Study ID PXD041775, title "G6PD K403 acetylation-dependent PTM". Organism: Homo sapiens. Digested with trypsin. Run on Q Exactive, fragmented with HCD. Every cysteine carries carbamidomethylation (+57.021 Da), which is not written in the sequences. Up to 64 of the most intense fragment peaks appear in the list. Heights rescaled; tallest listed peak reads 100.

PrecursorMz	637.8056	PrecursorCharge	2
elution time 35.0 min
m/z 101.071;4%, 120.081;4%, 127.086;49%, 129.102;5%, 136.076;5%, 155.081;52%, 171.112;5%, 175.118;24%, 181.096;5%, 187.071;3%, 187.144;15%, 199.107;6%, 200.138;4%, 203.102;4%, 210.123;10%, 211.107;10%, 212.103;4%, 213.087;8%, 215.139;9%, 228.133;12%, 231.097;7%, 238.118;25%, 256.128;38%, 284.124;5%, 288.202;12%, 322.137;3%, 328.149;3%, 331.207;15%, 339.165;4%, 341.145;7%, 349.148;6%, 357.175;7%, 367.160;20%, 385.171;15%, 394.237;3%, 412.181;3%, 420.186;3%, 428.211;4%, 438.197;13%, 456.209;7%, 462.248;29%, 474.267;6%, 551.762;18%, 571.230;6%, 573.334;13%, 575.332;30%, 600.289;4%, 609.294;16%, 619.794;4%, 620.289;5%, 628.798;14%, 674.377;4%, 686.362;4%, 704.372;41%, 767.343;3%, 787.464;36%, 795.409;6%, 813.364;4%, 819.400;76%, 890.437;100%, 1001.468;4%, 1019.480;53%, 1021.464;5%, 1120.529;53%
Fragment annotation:
ion	m/z
y1 +R	175.118
y2 +K(fo)	331.207
y3 +M	462.248
y4 +L	575.332
y5 +E	704.372
y6 +D	819.400
y7 +A	890.437
y8 +E	1019.480
y9 +T	1120.529
y10++ +P	609.294
b2 +GP	155.081
b3 +T	256.128
b4 +E	385.171
b5 +A	456.209
b6 +D	571.230
b8 +EL	813.364
y5-H2O	686.362
y8-H2O	1001.468
y9-H2O++	551.762
y10-H2O++	600.289
b3-H2O	238.118
b4-H2O	367.160
b5-H2O	438.197
a2	127.086
a3	228.133
a4	357.175
a5	428.211
parent-H2O++	628.798
int. PT-CO	171.112
int. PT-H2O	181.096
int. AD	187.071
int. PT	199.107
int. TE-CO	203.102
int. TE-H2O	213.087
int. TE	231.097
int. PTE	328.149
Interpretation: GPTEADELMK(fo)R, good
Mods: formylation on K10 | Mass error: -0.5 ppm | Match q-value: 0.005 | Organism: Homo sapiens | Precursor neutral mass: 1273.597 Da | Residues whose order the peaks leave open: none